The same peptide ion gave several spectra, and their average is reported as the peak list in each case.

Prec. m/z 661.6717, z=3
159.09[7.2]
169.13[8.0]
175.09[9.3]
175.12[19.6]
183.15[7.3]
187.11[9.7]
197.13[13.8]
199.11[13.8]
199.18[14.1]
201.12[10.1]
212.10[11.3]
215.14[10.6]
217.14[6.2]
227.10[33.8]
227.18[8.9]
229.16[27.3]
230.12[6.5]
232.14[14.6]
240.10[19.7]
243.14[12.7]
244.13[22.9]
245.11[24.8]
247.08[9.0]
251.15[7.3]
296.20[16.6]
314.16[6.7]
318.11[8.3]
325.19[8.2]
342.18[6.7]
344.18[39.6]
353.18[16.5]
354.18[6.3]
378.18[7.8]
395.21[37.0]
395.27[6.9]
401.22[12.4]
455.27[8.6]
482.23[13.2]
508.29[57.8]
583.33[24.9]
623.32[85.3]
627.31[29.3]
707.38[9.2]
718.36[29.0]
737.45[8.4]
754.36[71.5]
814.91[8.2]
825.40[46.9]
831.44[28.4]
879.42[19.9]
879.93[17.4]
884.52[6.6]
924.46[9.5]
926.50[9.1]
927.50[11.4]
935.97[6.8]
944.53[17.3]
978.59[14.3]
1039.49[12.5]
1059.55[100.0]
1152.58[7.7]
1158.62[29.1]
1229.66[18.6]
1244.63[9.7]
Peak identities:
y1	175.12
y2	232.14
y3	395.21
y4	508.29
y5	623.32
y6	754.36
y7	825.40
y8	924.46
y9	1039.49
y10	1152.58
b2	240.10
b3	353.18
b4	482.23
b6	718.36
b7	831.44
b8	944.53
b9	1059.55
b10	1158.62
b11	1229.66
y3-NH3	378.18
b8-NH3	927.50
a2	212.10
a3	325.19
internal-LL-CO	199.18
internal-LE-CO	215.14
internal-LL	227.18
internal-LE	243.14
internal-MD	247.08
internal-HL	251.15
internal-AMD	318.11
b3 iso1	354.18
Proposed peptide: Q[Gln->pyro-Glu]QLEVHLLDVAMDLYGR, 99%
Molecular formula: C88H139N23O27S | Theoretical neutral mass: 1981.9931 Da | Cleavages seen: 14 of 16 | Protein's organism: Escherichia coli

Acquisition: The sample was sourced from Escherichia coli. The peptide ions were fragmented by HCD.